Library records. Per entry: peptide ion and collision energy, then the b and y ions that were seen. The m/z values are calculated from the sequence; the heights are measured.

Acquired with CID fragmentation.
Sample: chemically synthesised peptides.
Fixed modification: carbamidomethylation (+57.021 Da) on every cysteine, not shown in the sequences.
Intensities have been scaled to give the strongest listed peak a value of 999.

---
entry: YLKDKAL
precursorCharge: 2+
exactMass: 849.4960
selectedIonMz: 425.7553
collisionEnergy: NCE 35
m_z: [574.356,360.208,277.155,446.261,648.372,687.440,719.409,287.682,344.224,331.234,520.277,203.139,132.102,324.689,405.250]
intensity: [999,270,250,150,150,120,120,100,100,90,80,70,60,30,30]
ann: ["y5","b6++","b2","y4","b5","y6","b6","y5++","y6++","y3","b4","y2","y1","b5++","b3"]

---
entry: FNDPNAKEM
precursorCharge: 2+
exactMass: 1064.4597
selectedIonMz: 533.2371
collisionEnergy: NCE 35
m_z: [689.329,804.356,377.146,262.119,916.416,787.373,659.278,407.196,458.712,478.233,459.703,279.101,402.681,918.399,588.241,474.198,592.276,345.168,394.190]
intensity: [999,619,559,360,260,240,230,210,170,110,100,70,70,60,50,40,40,30,30]
ann: ["y6","y7","b3","b2","b8","b7","b6","y3","b8++","y4","y8++","y2","y7++","y8","b5","b4","y5","y6++","b7++"]

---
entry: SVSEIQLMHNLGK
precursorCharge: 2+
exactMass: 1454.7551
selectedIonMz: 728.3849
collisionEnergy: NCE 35
m_z: [635.335,940.503,699.361,812.445,568.320,1053.587,1252.635,431.261,1025.508,1269.662,1309.657,1139.551,403.182,527.297,591.819,516.266,757.409,626.821,317.218,644.325,888.450,1182.630,470.755,684.869,274.140,655.332]
intensity: [999,539,509,470,430,300,300,230,220,200,120,110,90,90,90,80,80,70,60,60,60,50,30,30,20,10]
ann: ["y11++","y8","y6","y7","y5","y9","b11","y4","b9","y11","b12","b10","b4","y9++","y10++","b5","b7","b11++","y3","b6","b8","y10","y8++","y12++","b3","b12++"]

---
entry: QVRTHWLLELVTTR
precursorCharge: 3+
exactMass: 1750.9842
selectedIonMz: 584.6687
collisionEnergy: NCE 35
m_z: [461.256,517.798,831.493,718.409,638.862,476.283,404.714,622.342,565.832,589.367,377.214,688.396,944.578,276.167,485.283,738.920,762.936,808.421,921.505,311.675,416.250,243.145,175.119,384.235,1130.657,359.708,472.792,634.362,684.885,789.444,812.470]
intensity: [999,779,629,599,559,519,370,370,290,270,240,230,200,70,70,70,60,60,60,50,40,30,20,20,20,10,10,10,10,10,10]
ann: ["b7++","b8++","y7","y6","b10++","y4","b6++","b5","y9++","y5","y3","b11++","y8","y2","b4","b12++","y12++","b6","b7","b5++","y7++","b4++","y1","b3","y9","y6++","y8++","y10++","y11++","b13++","y13++"]

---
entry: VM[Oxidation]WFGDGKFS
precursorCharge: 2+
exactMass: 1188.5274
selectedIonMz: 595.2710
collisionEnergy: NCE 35
m_z: [943.431,542.750,610.283,247.111,757.352,937.424,580.259,433.190,545.737,438.235,253.118,553.262,752.307,472.219,637.280,469.215,1084.492,381.213,809.329,379.179,1090.466]
intensity: [999,729,350,330,310,290,250,240,210,170,150,120,110,50,50,40,40,30,30,20,20]
ann: ["y8","b9++","y6","b2","y7","b8","b4","b3","y9++","y4","y2","y5","b6","y8++","b5","b8++","b9","y3","b7","y7++","y9"]